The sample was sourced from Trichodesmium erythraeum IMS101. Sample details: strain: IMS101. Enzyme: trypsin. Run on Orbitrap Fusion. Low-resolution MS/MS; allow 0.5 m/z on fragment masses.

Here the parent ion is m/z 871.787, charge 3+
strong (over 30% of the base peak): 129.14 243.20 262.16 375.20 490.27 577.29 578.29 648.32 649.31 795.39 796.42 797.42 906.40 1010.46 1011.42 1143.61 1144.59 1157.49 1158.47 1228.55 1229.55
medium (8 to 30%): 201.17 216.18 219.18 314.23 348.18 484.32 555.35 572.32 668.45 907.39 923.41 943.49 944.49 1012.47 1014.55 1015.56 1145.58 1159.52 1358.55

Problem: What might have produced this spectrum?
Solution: IKLELAQFAELEAFSQFASDLDK (99%)

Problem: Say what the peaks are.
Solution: 262.16 -> y2; 375.20 -> y3; 490.27 -> y4; 577.29 -> y5; 648.32 -> y6; 795.39 -> y7; 923.41 -> y8; 1010.46 -> y9; 1157.49 -> y10; 1228.55 -> y11; 484.32 -> b4; 668.45 -> b6; 943.49 -> b8; 1014.55 -> b9; 1143.61 -> b10; 572.32 -> b10++; 129.14 -> y1-H2O; 906.40 -> y8-NH3; 578.29 -> y5 iso1; 649.31 -> y6 iso1; 907.39 -> y8-NH3 iso1; 1011.42 -> y9 iso1; 1158.47 -> y10 iso1

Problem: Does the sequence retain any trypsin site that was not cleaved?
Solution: The missed-cleavage count is 1, with no cut after K2.

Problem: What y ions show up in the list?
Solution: y2, y3, y4, y5, y6, y7, y8, y9, y10 and y11.

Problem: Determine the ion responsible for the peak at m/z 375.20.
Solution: Peak at m/z 375.20, assigned y3: the last 3 residues (LDK), charge 1+.

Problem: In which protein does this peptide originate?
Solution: ATP synthase subunit alpha (atpA, Q112Z6), residues 383 to 405.